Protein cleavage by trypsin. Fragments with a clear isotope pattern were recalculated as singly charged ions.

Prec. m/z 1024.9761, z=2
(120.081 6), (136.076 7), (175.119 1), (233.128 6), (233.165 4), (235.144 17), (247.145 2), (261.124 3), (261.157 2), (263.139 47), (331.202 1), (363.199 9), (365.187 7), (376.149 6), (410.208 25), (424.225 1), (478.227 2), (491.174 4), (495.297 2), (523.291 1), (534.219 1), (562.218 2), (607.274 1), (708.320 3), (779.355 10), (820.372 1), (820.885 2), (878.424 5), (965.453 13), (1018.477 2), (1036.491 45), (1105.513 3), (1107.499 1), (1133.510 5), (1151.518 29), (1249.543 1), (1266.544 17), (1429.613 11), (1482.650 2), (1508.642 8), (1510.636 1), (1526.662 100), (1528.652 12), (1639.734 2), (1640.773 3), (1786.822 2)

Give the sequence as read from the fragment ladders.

For the precursor at m/z 1024.9761 in charge state 2+, the neutral mass is 2047.938 Da.

y series | from C-terminus | start H2O + H+ (19.018):
y1 175.119: +156.101 = R
y3 363.199: +188.080 = a gap that fits G + M, or S + T (order open)
y4 478.227: +115.028 = D
y5 607.274: +129.047 = E
y6 708.320: +101.046 = T
y7 779.355: +71.035 = A
y8 878.424: +99.069 = V
y9 965.453: +87.029 = S
y10 1036.491: +71.038 = A
y11 1151.518: +115.027 = a mass that would fit D
y12 1266.544: +115.026 = D
y13 1429.613: +163.069 = Y
y14 1526.662: +97.049 = P
y15 1639.734: +113.072 = L/I
y16 1786.822: +147.088 = F
Beyond the last y ion, up to the whole peptide (MH+): 262.12 = a gap that fits V + Y (order open)

The b ions, taken from the N-terminus, build up from a proton (1.007):
b2 263.139: +262.132 = a gap that fits V + Y (order open)
b3 410.208: +147.069 = F
b4 523.291: +113.083 = L/I

The steps fix {262.132}FLPYD{115.027}ASVATED{188.080}R, where a mass stands for residues that they leave open. Read L as L or I.

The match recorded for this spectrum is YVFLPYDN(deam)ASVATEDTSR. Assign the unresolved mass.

YV accounts for the 262.132 gap (calc. 262.132).
N(deam) accounts for the 115.027 gap (calc. 115.027).
TS accounts for the 188.080 gap (calc. 188.080).
Whole peptide: calculated 2047.937 Da, measured 2047.938.

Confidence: secure, 99%
Labelled peaks:
120.081 → immonium F
136.076 → immonium Y
175.119 → y(1)
233.128 → internal PY-CO
235.144 → a(2)
247.145 → internal VF
261.124 → internal PY
263.139 → b(2)
363.199 → y(3)
376.149 → internal PYD
410.208 → b(3)
478.227 → y(4)
491.174 → internal PYDN(deam)
495.297 → a(4)
523.291 → b(4)
562.218 → internal PYDN(deam)A
607.274 → y(5)
708.320 → y(6)
779.355 → y(7)
820.372 → y(15)++
878.424 → y(8)
965.453 → y(9)
1018.477 → y(10)-H2O
1036.491 → y(10)
1133.510 → y(11)-H2O
1151.518 → y(11)
1266.544 → y(12)
1429.613 → y(13)
1508.642 → y(14)-H2O
1526.662 → y(14)
1639.734 → y(15)
1786.822 → y(16)